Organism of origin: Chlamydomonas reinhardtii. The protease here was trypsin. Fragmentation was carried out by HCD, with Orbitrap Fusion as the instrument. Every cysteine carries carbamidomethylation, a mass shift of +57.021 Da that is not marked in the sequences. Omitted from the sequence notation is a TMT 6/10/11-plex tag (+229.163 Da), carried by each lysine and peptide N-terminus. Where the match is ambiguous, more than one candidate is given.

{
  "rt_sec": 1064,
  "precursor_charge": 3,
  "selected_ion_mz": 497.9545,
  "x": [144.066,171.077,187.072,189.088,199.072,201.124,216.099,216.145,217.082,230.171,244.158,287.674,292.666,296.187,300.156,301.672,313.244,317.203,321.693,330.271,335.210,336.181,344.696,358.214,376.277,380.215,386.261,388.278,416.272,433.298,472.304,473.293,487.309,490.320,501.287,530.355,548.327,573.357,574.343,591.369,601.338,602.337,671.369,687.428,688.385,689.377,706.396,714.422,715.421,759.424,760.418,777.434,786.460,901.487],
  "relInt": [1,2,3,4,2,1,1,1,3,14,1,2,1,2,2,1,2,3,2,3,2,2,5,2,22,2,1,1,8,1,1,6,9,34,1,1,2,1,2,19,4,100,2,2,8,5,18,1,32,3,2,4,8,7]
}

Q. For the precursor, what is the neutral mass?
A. By the relation M = (m/z − 1.00728) × 3, M is 1490.842 Da.

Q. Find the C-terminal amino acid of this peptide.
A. The residue is lysine (K).

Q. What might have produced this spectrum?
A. SVADLAN[Deamidated]TNK
Estimated confidence: 99%
Lower-ranked matches: -

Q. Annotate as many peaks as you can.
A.
ion	m/z
y1	376.277
y2	490.320
y3	591.369
y3++	296.187
y4	706.396
y5	777.434
b1	317.203
b2	416.272
b3	487.309
b4	602.337
b5	715.421
b6	786.460
b7	901.487
y2-NH3	473.293
y3-H2O	573.357
y3-NH3	574.343
y3-NH3++	287.674
y4-H2O	688.385
y4-H2O++	344.696
y5-H2O	759.424
y5-H2O++	380.215
a2	388.278
a5	687.428
internal AD	187.072
internal N[Deamidated]T-CO	189.088
internal N[Deamidated]T-H2O	199.072
internal TN	216.099
internal N[Deamidated]T	217.082
internal ADL	300.156
tag ion	230.171

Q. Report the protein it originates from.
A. Uncharacterized protein (CHLRE_18g750047v5, A0A2K3CNK7), residues 4230 to 4239; the same sequence is also encoded elsewhere (other genes: 3).

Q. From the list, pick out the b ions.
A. b1, b2, b3, b4, b5, b6 and b7.

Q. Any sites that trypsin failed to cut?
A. Missed sites: 0.

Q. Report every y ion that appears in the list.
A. y1, y2, y3, y4 and y5.